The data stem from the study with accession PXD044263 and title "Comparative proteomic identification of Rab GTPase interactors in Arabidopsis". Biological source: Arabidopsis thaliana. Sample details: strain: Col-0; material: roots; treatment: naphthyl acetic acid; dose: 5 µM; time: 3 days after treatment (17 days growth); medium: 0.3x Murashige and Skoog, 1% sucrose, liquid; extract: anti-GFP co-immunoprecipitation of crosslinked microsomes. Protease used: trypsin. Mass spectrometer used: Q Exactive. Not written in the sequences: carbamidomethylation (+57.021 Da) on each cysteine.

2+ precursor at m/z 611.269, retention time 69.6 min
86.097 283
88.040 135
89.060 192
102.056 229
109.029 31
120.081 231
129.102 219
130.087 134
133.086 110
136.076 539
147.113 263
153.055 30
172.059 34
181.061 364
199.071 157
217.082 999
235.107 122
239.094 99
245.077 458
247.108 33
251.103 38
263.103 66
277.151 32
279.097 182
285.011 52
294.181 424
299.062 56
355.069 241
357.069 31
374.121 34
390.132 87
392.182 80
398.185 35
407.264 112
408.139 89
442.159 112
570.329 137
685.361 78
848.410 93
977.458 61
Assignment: DEEYDYLFK (confidence 99%)
Chemical formula: C57H76N10O20
Theoretical neutral mass: 1220.5237 Da
Intensity explained: 75%
Bonds covered: 7 of 8
Residues the ladder does not order: D1-E2
Annotation: 86.097 -> L/I immonium; 88.040 -> a1; 102.056 -> E immonium; 120.081 -> F immonium; 129.102 -> y1-18; 130.087 -> y1-17; 136.076 -> Y immonium; 147.113 -> y1; 217.082 -> a2; 245.077 -> b2; 251.103 -> internal YD-28; 277.151 -> y2-17; 279.097 -> internal YD; 294.181 -> y2; 374.121 -> b3; 390.132 -> internal EYD-18; 392.182 -> internal DYL; 407.264 -> y3; 408.139 -> internal EYD; 442.159 -> internal YDY; 570.329 -> y4; 685.361 -> y5; 848.410 -> y6; 977.458 -> y7